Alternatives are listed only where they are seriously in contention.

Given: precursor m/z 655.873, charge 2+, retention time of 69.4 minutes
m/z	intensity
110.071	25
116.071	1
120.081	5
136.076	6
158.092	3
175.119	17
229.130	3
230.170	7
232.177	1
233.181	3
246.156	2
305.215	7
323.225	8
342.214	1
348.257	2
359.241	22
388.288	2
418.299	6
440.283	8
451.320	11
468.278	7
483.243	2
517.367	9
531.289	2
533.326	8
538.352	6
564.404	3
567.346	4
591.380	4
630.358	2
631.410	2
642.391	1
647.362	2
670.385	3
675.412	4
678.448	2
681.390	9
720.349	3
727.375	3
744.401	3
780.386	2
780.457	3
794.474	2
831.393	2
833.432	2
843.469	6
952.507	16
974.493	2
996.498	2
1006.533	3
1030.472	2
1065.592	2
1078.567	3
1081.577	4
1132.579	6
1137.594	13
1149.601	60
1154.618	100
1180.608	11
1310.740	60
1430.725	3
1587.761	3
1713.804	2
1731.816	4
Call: [+304.2071]-YVNVGDLAR
Reliability: high
Modifications: a TMTpro tag on the N-terminus
Chemical formula: C52[13C]7H96N14[15N]2O17
Theoretical neutral mass: 1309.7315 Da
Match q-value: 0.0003
Interpreted peaks:
110.071	25	n/a
116.071	1	n/a
120.081	5	n/a
136.076	6	Y immonium
158.092	3	y1-NH3
175.119	17	y1
229.130	3	y2-NH3
230.170	7	n/a
232.177	1	n/a
233.181	3	n/a
246.156	2	y2
305.215	7	intact tag
323.225	8	n/a
342.214	1	y3-NH3
348.257	2	n/a
359.241	22	y3
388.288	2	n/a
418.299	6	n/a
440.283	8	a1
451.320	11	n/a
468.278	7	b1
483.243	2	n/a
517.367	9	n/a
531.289	2	y5
533.326	8	n/a
538.352	6	n/a
564.404	3	n/a
567.346	4	b2
591.380	4	n/a
630.358	2	y6
631.410	2	n/a
642.391	1	n/a
647.362	2	precursor-NH3++
670.385	3	n/a
675.412	4	n/a
678.448	2	n/a
681.390	9	b3
720.349	3	n/a
727.375	3	y7-NH3
744.401	3	y7
780.386	2	n/a
780.457	3	b4
794.474	2	n/a
831.393	2	n/a
833.432	2	n/a
843.469	6	y8
952.507	16	b6
974.493	2	n/a
996.498	2	n/a
1006.533	3	n/a
1030.472	2	n/a
1065.592	2	b7
1078.567	3	n/a
1081.577	4	n/a
1132.579	6	n/a
1137.594	13	n/a
1149.601	60	n/a
1154.618	100	n/a
1180.608	11	n/a
1310.740	60	precursor
1430.725	3	n/a
1587.761	3	n/a
1713.804	2	n/a
1731.816	4	n/a

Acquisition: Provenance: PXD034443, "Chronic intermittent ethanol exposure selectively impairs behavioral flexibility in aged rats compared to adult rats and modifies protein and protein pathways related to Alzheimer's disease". Species: Rattus norvegicus. Conditions of this sample: material: hippocampus; time: young adult (8 weeks old at start); tmt mix: ethanol gavage and water gavage rats; fraction: 4. The peptides come from proteins digested with trypsin. The spectra were recorded on Q Exactive HF.